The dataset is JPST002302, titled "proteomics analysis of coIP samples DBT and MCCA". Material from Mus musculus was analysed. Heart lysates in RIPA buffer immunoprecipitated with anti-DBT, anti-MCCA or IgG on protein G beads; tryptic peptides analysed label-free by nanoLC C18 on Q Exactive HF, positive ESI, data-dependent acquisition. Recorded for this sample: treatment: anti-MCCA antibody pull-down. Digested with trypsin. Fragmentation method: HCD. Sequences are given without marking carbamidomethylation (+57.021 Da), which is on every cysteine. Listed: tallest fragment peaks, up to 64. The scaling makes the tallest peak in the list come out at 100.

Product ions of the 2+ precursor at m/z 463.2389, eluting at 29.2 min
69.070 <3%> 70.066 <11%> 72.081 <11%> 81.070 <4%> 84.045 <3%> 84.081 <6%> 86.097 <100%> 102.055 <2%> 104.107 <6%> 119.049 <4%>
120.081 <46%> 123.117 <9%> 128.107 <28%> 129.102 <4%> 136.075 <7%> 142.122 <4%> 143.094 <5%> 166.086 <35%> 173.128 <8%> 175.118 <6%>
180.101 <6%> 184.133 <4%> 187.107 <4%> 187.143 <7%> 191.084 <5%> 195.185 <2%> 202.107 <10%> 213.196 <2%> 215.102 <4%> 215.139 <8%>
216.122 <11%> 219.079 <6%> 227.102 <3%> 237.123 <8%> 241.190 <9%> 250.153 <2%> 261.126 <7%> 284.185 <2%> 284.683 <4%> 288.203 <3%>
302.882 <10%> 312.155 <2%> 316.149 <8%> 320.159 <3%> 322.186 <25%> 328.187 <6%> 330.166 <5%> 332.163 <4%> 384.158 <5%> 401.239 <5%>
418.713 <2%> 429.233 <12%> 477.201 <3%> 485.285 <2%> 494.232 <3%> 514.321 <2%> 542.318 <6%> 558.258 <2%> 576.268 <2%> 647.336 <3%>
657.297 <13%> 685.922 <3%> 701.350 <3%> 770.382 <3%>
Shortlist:
1. ITDVIM[Oxidation]AF (99%)
Modifications: oxidation on M6
Chemical formula: C42H68N8O13S
Calculated monoisotopic mass: 924.4627 Da
Precursor error: +0.6 ppm
Explained intensity: 56%
Source protein: Myosin-11 (Myh11, O08638)
Location: 786-793
Specificity: one end was not made by the enzyme
Fragment ions:
- V immonium, 72.08
- L/I immonium, 86.10
- F immonium, 120.08
- y1, 166.09
- int(DV-CO), 187.11
- a2, 187.14
- int(M[Oxidation]A-CO), 191.08
- int(DV), 215.10
- b2, 215.14
- int(M[Oxidation]A), 219.08
- y2, 237.12
- int(IM[Oxidation]), 261.13
- b3-H2O, 312.16
- int(TDV), 316.15
- y3-CH4SO, 320.16
- int(DVI), 328.19
- b3, 330.17
- int(IM[Oxidation]A), 332.16
- y3, 384.16
- a4, 401.24
- b4, 429.23
- a5, 514.32
- b5, 542.32
- y6-CH4SO, 647.34